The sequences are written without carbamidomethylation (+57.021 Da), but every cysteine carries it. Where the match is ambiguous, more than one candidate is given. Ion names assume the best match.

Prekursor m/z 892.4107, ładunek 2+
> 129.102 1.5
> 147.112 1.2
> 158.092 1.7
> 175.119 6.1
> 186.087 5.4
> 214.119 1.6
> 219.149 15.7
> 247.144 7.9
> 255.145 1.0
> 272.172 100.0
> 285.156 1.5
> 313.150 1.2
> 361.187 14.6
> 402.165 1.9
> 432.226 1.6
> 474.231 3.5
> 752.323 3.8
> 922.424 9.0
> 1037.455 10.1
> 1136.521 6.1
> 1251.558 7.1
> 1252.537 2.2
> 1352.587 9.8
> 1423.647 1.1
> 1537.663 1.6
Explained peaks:
175.119  y1
272.172  y2
474.231  y4
752.323  y6
922.424  y8
1037.455  y9
1136.521  y10
1251.558  y11
1352.587  y12
1423.647  y13
1537.663  y14
247.144  b2
361.187  b3
432.226  b4
158.092  y1-17
255.145  y2-17
219.149  a2
186.087  NA internal
214.119  VN internal
285.156  VNA internal
Candidates:
1. FVNATDVDGIYDSDPR (99%)
PTMs: none | Molecular formula: C77H114N20O29 | Calculated mass: 1782.8061 Da | Precursor mass error: +0.4 ppm | Share of listed intensity explained: 96% | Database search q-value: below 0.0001 | Protein: Uridylate kinase (pyrH, A0A060HNM3) | Taxon: Nitrososphaera viennensis | Order taken from the database: F1-V2, G9-I10, Y11-D12, S13-D14

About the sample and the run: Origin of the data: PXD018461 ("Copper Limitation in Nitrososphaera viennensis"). Sample source (organism): Nitrososphaera viennensis EN76. Conditions of this sample: strain: EN76; material: cells; treatment: copper limitation (TETA chelator); time: 13 days; extract: TRIzol protein extract. Digestion protease: trypsin. Note that the instrument was Q Exactive Plus. Peaks come from MaxQuant's processed lists, in which most multiply charged fragments are given as 1+.